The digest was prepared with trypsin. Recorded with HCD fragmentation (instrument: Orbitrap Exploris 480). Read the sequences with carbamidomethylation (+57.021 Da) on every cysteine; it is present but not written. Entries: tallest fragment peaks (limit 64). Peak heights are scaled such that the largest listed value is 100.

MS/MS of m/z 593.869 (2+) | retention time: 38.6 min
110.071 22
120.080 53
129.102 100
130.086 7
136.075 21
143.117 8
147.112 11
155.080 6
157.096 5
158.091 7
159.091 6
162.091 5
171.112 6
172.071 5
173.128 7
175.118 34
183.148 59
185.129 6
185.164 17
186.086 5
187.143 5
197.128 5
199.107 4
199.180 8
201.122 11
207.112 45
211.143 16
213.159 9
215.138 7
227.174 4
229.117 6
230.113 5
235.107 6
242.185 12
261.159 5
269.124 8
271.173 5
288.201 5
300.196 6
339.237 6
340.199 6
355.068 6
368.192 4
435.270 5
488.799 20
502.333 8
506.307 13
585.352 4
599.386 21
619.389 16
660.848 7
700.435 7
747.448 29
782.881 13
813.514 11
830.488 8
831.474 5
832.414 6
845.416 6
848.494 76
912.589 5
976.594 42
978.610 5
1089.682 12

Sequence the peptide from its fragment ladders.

The uncharged mass of the precursor at m/z 593.869 (2+) is 1185.723 Da.

From a start of water plus a proton (19.018), the y ions read from the C-terminal end:
y1 175.118: +156.100 = R
y2 288.201: +113.083 = L/I
y3 435.270: +147.069 = F
y4 506.307: +71.037 = A
y5 619.389: +113.082 = L/I
y6 747.448: +128.059 = Q
y7 848.494: +101.046 = T
y8 976.594: +128.100 = K
y9 1089.682: +113.088 = L/I
Between the last y ion and the whole peptide (MH+): 97.05 = P

Here is the b series, read from the N-terminus and starting from a proton (1.007):
b2 211.143: +210.136 = possibly L/I + P
b3 339.237: +128.094 = K

Peptide match PLKTQIAFIR; calc. mass 1185.723 Da. Note that the steps do not separate L from I.

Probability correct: 99%
Ion assignments:
848.494,y7
183.148,a2
120.080,immonium F
976.594,y8
175.118,y1
747.448,y6
488.799,y8²⁺
211.143,b2
619.389,y5
506.307,y4
1089.682,y9
242.185,LK internal
830.488,y7-H2O
158.091,y1-NH3
185.129,IA internal
339.237,b3
261.159,FI internal
288.201,y2
435.270,y3
831.474,y7-NH3
271.173,y2-NH3
230.113,TQ internal
585.352,precursor-NH3²⁺